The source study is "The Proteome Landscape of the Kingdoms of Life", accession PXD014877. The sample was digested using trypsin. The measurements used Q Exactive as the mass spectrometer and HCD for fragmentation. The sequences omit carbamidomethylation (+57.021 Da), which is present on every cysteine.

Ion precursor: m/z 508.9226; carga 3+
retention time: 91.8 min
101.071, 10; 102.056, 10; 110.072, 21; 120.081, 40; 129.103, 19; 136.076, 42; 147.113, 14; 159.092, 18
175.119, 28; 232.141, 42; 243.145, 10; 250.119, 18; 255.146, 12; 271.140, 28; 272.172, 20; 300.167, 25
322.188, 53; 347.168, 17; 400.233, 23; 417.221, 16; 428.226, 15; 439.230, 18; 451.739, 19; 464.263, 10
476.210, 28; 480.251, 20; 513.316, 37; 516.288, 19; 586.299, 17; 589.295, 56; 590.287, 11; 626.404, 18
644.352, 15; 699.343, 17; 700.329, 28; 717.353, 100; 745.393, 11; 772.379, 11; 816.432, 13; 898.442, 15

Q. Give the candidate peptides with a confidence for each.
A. NYVNFAATQVQNR 0.99

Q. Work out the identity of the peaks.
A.
101.071 → imm. Q
120.081 → imm. F
136.076 → imm. Y
175.119 → y1
250.119 → a2
417.221 → y3
516.288 → y4
644.352 → y5
745.393 → y6
816.432 → y7

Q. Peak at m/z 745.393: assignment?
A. The ion y6 accounts for m/z 745.393: the last 6 residues (TQVQNR), charge 1+.